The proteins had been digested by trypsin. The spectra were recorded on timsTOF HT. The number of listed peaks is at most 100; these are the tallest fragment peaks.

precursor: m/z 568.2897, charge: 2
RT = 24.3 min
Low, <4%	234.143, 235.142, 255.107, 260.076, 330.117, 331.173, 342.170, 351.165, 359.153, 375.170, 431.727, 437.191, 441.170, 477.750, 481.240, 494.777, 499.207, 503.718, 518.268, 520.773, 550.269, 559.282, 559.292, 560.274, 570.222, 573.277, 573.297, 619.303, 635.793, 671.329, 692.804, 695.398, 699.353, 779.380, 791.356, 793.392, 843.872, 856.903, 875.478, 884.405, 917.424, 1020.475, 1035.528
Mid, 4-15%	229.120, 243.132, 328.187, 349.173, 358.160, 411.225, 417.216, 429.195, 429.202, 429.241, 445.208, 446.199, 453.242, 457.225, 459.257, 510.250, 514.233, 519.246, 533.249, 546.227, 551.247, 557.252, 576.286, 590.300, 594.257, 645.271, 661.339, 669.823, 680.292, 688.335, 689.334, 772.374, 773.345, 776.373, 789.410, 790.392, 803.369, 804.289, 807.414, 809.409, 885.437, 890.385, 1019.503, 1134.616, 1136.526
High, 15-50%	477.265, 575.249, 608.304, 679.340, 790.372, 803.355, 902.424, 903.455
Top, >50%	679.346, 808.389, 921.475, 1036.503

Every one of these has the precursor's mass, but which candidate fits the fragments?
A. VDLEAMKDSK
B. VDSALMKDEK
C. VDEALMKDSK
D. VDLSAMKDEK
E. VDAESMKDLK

A
b and y ions with a match: 11 for A, 2 for B, 7 for C, 4 for D and 2 for E.

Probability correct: 0.99
Fragment matches: 229.120 int DL; 234.143 y2; 328.187 b3; 331.173 y6-H2O^2; 349.173 y3; 358.160 int DLE; 375.170 int MKD; 429.202 int DLEA; 457.225 b4; 459.257 y4-H2O; 477.265 y4; 510.250 b5-H2O; 559.282 parent-H2O^2; 590.300 y5-H2O; 608.304 y5; 661.339 y6-H2O; 679.346 y6; 790.372 y7-H2O; 791.356 y7-NH3; 808.389 y7; 884.405 b8-H2O; 902.424 b8; 903.455 y8-H2O; 921.475 y8; 1036.503 y9